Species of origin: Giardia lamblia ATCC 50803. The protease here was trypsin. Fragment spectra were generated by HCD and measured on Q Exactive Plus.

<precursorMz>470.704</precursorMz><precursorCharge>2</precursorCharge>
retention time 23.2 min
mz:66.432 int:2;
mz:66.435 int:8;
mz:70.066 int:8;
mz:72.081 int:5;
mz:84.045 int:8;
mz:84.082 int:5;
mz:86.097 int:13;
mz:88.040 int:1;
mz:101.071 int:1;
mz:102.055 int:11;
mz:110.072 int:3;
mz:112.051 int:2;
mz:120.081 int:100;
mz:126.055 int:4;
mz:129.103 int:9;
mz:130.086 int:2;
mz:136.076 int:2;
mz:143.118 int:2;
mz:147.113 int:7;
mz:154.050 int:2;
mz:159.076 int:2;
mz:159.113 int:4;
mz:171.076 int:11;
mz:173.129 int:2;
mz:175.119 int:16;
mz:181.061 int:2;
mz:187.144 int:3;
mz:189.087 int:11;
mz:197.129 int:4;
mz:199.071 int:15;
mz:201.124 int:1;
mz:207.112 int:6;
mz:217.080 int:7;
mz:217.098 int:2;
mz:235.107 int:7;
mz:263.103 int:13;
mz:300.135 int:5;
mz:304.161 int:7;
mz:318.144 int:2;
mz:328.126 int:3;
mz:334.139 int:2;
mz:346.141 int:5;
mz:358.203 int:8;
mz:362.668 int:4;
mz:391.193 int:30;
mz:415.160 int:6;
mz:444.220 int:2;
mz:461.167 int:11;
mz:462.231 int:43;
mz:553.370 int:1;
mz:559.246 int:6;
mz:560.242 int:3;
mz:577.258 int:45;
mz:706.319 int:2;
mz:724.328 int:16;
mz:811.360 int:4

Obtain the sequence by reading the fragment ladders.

Precursor: m/z 470.704; charge: 2+; neutral mass: 939.393 Da.

y series read C-terminus first; origin at water plus a proton (19.018):
y1 175.119: +156.101 = R
y2 304.161: +129.042 = E
y3 391.193: +87.032 = S
y4 462.231: +71.038 = A
y5 577.258: +115.027 = D
y6 724.328: +147.070 = F
y7 811.360: +87.032 = S
Going from the last y ion to the whole peptide (MH+): 129.04 = E

The match is ESFDASER (calculated mass 939.393 Da).

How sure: high
What each peak is: 120.081 is imm. F | 577.258 is y5 | 462.231 is y4 | 391.193 is y3 | 724.328 is y6 | 175.119 is y1 | 199.071 is b2-H2O | 263.103 is internal-FD | 102.055 is a1 | 189.087 is a2 | 461.167 is b4-H2O | 84.045 is imm. E-H2O | 304.161 is y2 | 235.107 is internal-SF | 217.080 is b2 | 207.112 is internal-SF-CO | 559.246 is y5-H2O | 346.141 is b3-H2O | 811.360 is y7 | 362.668 is y6(2+) | 217.098 is internal-SF-H2O | 334.139 is internal-FDA | 444.220 is y4-H2O | 706.319 is y6-H2O | 159.076 is internal-AS | 88.040 is imm. D